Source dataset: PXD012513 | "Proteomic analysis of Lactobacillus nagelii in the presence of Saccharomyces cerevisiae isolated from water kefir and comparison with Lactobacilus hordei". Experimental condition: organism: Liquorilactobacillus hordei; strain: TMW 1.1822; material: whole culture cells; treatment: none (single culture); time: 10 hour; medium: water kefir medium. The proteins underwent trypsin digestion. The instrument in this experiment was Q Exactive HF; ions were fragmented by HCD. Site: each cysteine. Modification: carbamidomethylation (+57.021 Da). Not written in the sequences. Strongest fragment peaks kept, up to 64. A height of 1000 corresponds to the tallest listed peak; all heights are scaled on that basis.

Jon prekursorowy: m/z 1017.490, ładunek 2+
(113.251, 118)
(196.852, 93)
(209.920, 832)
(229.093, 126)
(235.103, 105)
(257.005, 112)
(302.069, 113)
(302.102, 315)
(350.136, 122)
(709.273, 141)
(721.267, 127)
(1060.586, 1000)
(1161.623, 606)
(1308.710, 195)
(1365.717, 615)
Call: SFDTSMGFTPLTGITMATR
How sure: strong
Monoisotopic mass: 2032.9598 Da; Intensity explained: 55%; Residues the ladder does not order: S1-D3, T4-M6, P10-R19
Fragment annotation: [(1060.586, "y10"), (1365.717, "y13"), (1161.623, "y11"), (1308.710, "y12"), (350.136, "b3")]